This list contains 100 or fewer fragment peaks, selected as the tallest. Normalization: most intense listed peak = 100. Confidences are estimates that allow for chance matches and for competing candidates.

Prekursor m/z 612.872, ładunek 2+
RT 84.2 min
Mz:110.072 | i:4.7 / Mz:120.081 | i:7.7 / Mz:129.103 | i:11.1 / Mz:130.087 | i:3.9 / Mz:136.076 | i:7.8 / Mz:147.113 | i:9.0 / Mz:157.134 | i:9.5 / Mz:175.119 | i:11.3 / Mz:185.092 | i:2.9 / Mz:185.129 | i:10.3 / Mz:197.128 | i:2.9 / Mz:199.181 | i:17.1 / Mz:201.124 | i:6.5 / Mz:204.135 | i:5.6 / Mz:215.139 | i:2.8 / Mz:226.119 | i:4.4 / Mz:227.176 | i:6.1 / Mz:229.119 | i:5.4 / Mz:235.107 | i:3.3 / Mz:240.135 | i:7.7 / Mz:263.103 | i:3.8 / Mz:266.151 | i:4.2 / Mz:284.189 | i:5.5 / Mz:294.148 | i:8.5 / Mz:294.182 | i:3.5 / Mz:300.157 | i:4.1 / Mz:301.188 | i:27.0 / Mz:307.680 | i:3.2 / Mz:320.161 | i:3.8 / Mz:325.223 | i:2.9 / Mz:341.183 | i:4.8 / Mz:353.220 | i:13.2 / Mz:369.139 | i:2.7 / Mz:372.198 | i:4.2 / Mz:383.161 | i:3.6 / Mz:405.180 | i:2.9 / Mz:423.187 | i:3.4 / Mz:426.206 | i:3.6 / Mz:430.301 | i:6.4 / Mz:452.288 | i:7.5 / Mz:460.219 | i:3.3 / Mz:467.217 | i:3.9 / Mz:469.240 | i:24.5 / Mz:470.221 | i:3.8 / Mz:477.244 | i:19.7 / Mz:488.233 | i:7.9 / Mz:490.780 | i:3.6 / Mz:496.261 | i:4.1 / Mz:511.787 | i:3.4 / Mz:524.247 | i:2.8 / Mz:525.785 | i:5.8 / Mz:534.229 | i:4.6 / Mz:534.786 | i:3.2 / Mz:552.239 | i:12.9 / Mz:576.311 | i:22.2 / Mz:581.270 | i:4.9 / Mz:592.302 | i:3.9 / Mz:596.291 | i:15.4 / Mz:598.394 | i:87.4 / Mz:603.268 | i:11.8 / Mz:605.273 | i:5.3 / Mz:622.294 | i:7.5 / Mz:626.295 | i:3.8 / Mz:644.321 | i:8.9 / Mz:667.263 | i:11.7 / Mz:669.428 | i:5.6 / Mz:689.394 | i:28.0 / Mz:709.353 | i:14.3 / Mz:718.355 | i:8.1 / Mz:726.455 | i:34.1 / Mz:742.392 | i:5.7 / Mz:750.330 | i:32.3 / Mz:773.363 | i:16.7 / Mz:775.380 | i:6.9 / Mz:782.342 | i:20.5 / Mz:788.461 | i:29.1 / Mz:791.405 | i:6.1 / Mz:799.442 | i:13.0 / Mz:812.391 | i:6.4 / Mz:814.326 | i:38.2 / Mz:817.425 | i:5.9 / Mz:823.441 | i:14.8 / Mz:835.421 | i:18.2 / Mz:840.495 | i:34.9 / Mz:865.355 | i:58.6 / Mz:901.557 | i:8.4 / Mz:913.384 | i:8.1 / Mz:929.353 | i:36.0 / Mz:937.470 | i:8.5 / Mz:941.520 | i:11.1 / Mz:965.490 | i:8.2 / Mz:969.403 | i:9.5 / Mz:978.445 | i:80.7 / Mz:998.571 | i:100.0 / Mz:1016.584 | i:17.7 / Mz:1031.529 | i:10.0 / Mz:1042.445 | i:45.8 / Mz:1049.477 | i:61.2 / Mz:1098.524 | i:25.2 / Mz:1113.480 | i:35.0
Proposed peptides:
1. LLGTNGAPAALVK, probability 99%
Modified residues: none
Matched intensity: 25%
Bond coverage: 7 of 12
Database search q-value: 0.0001
Measured neutral mass: 1223.729 Da
Peak labels: 998.571 y11, 598.394 y6, 840.495 y9, 726.455 y8, 199.181 a2, 353.220 PAAL internal, 129.103 y1-H2O, 147.113 y1, 240.135 APA internal, 452.288 PAALV internal, 430.301 y4, 227.176 b2, 669.428 y7, 226.119 GAP internal, 130.087 y1-NH3, 490.780 y11-H2O++
Probable second peptide in the scan: LDKSQIHDIVLVGGSTR, charge 3, m/z 613.34; its peaks: 175.119 y1, 229.119 b2, 477.244 y5, 576.311 y6, 689.394 y7, 788.461 y8, 937.470 b8

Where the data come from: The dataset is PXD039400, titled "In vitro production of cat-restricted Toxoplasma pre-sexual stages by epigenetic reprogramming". Species in the dataset: Homo sapiens and Toxoplasma gondii RH. Recorded for this sample: strain: RH AP2XII-1 mAID / AP2XI-2 mAID; material: infected human foreskin fibroblast cells; genotype: AP2XII-1 and AP2XI-2 conditional double knockdown (auxin-inducible degron); treatment: indole-3-acetic acid (AP2 depletion); time: 48 h; medium: DMEM with 10% fetal bovine serum. The proteins underwent trypsin digestion. Recorded on Q Exactive HF.